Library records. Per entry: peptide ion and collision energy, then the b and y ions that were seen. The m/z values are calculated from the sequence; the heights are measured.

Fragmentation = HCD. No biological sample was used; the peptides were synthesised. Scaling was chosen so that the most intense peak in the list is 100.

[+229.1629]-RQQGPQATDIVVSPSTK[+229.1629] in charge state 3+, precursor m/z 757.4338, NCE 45
257.669 1 b2++
321.698 1 b3++
331.208 2 y4++
350.209 3 b4++
376.276 14 y1
386.271 4 b1
398.735 5 b5++
462.764 14 b6++
477.323 12 y2
498.283 6 b7++
514.330 2 b2
548.807 6 b8++
564.355 16 y3
606.320 100 b9++
642.388 2 b3
661.408 24 y4
662.862 6 b10++
699.410 3 b4
712.396 2 b11++
748.440 14 y5
796.463 1 b5
847.509 5 y6
924.521 2 b6
946.577 2 y7
995.558 1 b7
1211.633 21 b9
1324.717 1 b10

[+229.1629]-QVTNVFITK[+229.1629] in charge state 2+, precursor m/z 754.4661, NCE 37
358.229 89 b1
376.276 59 y1
457.297 100 b2
477.323 54 y2
558.345 22 b3
590.407 29 y3
672.388 58 b4
737.476 42 y4
771.456 48 b5
836.544 12 y5
918.525 36 b6
950.587 11 y6
1031.609 15 b7
1051.635 33 y7
1132.656 8 b8
1150.703 15 y8

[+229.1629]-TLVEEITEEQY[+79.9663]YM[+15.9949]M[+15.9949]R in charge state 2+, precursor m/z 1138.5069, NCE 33
175.119 37 y1
322.154 8 y2
331.218 82 b1
444.302 100 b2
469.190 6 y3
543.370 100 b3
672.413 63 b4
801.456 99 b5
914.540 69 b6
1015.587 31 b7
1144.630 31 b8
1273.672 33 b9
1362.474 11 y9
1401.731 13 b10
1475.558 6 y10
1604.601 5 y11
1644.761 16 b11
1807.824 6 b12

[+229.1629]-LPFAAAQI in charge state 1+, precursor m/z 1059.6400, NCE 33
260.160 4 y2
331.198 2 y3
343.254 100 b1
402.235 1 y4
440.307 7 b2
473.272 2 y5
587.375 18 b3
658.413 28 b4
717.393 16 y7
729.450 27 b5
800.487 17 b6
928.545 10 b7

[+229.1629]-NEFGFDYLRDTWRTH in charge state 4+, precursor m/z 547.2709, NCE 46
156.077 34 y1
257.124 9 y2
344.213 68 b1
413.226 3 y3
473.256 100 b2
542.786 2 y8++
599.305 3 y4
620.324 12 b3
624.318 7 y9++
677.346 18 b4
681.831 5 y10++
700.353 6 y5
783.876 2 y12++
815.379 4 y6
939.441 1 b6

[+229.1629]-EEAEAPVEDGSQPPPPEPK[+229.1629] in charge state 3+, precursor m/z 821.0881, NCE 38
237.168 4 y2++
350.216 12 y4++
359.213 7 b1
376.276 8 y1
398.742 86 y5++
447.268 47 y6++
473.328 81 y2
488.255 10 b2
495.795 61 y7++
559.292 12 b3
602.371 9 y3
688.335 55 b4
699.424 40 y4
759.372 100 b5
796.477 70 y5
856.425 8 b6
893.529 27 y6
955.493 17 b7
990.582 24 y7
1084.536 8 b8
1199.563 8 b9
1343.616 4 b11
1471.675 4 b12

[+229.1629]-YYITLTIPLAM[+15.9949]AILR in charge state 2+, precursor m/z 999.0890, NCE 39
175.119 42 y1
288.203 8 y2
393.234 100 b1
401.287 6 y3
472.324 16 y4
507.312 1 y9++
556.297 97 b2
669.381 48 b3
770.429 45 b4
883.513 27 b5
900.534 4 y8
984.560 38 b6
1013.618 1 y9
1097.644 13 b7
1114.665 1 y10
1194.697 2 b8
1307.781 2 b9
1328.797 1 y12

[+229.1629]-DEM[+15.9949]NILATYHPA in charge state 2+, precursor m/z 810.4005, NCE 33
187.108 100 y2
324.167 32 y3
345.197 46 b1
474.240 15 b2
621.275 10 b3
717.350 13 b10++
735.318 43 b4
848.402 70 b5
961.486 31 b6
1032.523 31 b7
1133.571 27 b8
1296.634 15 b9